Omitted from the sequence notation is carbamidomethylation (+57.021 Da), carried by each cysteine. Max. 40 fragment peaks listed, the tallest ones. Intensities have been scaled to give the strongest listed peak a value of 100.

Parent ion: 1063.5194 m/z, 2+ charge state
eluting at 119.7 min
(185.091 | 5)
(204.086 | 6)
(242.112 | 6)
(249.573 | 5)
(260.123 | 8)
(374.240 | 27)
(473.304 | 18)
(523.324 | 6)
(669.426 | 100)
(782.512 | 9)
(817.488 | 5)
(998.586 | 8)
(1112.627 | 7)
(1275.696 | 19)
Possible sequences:
1. TTGLDM(ox)SEYNSEIPVVNLK (prob. 0.90)
Elemental formula: C91H148N22O34S
Calculated mass: 2125.0249 Da
Mass error: -0.3 ppm
Cleavages seen: 8 of 18
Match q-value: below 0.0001
Measured neutral mass: 2125.024 Da
Order taken from the database: T1-G3, L4-E8, S11-E12, P14-V15, N17-K19
Matched peaks:
m/z 185.091: b2-H2O
m/z 242.112: b3-H2O
m/z 260.123: b3
m/z 374.240: y3
m/z 473.304: y4
m/z 523.324: int PVVNL
m/z 669.426: y6
m/z 782.512: y7
m/z 998.586: y9
m/z 1112.627: y10
m/z 1275.696: y11

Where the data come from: Species in the dataset: Macaca mulatta and Rattus norvegicus. The sample: material: dorsolateral prefrontal cortex; time: 19.5 years of age; age group: aged, low tau phosphorylation; extract: heat-stable fraction, total lysate (unenriched). The peptides result from digestion with trypsin. Spectra from Q Exactive.